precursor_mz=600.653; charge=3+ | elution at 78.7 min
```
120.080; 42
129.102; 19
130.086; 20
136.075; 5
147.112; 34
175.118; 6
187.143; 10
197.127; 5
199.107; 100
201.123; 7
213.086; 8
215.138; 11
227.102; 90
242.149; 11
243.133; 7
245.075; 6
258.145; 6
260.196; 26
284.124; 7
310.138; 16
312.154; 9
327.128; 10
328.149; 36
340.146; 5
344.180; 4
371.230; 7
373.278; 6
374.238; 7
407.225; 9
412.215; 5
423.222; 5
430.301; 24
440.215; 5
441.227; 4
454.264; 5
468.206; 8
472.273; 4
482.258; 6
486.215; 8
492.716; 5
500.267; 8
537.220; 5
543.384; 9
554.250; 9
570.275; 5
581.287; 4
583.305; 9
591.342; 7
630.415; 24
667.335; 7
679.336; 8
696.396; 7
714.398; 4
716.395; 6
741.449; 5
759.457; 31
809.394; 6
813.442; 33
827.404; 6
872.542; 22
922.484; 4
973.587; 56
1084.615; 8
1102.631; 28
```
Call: EDIQIQFLPDNINIK
Assignment confidence: very strong
Runners-up: none found
Formula: C81H130N20O26 | Monoisotopic mass: 1798.9465 Da | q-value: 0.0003 | Protein: NudC domain-containing protein 1 (Nudcd1, Q6PIP5) | Species: Mus musculus | Neutral mass: 1798.937 Da | Residues whose order the peaks leave open: E1-D2, I3-Q4, I5-L8, D10-I12
Peak annotations:
120.08,immonium F
129.10,y1-H2O+
130.09,y1-NH3+
147.11,y1+
245.08,b2+
260.20,y2+
327.13,internal PDN
340.15,b3-H2O+
374.24,y3+
407.23,y7++
440.22,internal LPDN
468.21,b4-H2O+
486.22,b4+
554.25,internal PDNIN
581.29,b5-H2O+
667.34,internal PDNINI
716.40,y6+
813.44,y7+

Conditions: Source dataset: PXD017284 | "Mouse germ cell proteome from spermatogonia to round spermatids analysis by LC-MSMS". Sample source (organism): Mus musculus. Experimental condition: material: male germ cells; fraction: fraction 2. The digestion used trypsin. The peptide ions were fragmented by HCD; the mass spectrometer was Q Exactive HF.